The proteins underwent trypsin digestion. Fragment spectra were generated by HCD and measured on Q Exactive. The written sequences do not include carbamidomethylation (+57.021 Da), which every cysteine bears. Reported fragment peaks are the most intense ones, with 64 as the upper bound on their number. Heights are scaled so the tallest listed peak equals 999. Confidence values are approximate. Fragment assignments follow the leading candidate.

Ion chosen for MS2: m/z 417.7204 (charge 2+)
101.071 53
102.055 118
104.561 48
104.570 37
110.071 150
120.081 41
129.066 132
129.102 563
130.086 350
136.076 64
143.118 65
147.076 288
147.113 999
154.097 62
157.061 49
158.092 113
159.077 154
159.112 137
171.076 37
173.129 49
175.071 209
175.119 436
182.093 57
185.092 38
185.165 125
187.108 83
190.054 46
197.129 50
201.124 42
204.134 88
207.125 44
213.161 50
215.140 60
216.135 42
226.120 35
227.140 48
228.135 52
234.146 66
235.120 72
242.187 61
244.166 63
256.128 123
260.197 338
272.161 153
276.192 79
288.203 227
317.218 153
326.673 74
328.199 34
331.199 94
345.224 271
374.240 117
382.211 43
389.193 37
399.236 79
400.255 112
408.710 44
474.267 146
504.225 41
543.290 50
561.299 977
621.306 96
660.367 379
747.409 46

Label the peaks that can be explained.
175.119  y1 +R
288.203  y2 +I
345.224  y3 +G
474.267  y4 +E
561.299  y5 +S
660.367  y6 +V
175.071  b2 +SS
158.092  y1-NH3
328.199  y3-NH3
543.290  y5-H2O
157.061  b2-H2O
256.128  b3-H2O
147.076  a2
408.710  precursor-H2O++
102.055  imm E

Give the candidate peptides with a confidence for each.
SSVSEGIR
Reliability: confident
Not ruled out: none

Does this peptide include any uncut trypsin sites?
Count: 0.

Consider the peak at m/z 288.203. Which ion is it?
m/z 288.203 is due to y2, that is, the last 2 residues (IR), charge 1+.

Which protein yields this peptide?
Conserved oligomeric Golgi complex subunit 2 (COG2, Q14746, Homo sapiens), residues 104 to 111.